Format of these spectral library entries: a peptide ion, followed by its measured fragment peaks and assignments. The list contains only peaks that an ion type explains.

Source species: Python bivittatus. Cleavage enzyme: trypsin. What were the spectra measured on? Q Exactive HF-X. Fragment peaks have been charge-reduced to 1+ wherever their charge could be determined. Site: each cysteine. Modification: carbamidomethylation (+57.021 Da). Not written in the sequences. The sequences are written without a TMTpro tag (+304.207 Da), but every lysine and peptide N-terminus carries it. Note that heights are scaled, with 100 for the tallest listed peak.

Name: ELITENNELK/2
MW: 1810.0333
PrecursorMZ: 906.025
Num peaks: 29
305.21 13 tag ion
406.26 5 a1
434.26 35 b1
451.32 37 y1
519.35 4 a2
547.34 34 b2
564.40 17 y2
632.43 5 a3
660.43 29 b3
675.44 3 y3-H2O
693.45 7 y3
743.46 2 b4-H2O
761.47 10 b4
807.49 8 y4
872.51 3 b5-H2O
890.52 10 b5
897.02 4 prec-H2O^2
921.53 12 y5
1004.56 7 b6
1050.58 6 y6
1118.60 7 b7
1134.60 2 y7-NH3
1151.62 20 y7
1219.65 4 a8
1247.64 14 b8
1264.71 7 y8
1360.73 9 b9
1377.79 9 y9
1811.04 100 prec
Match probability: 99%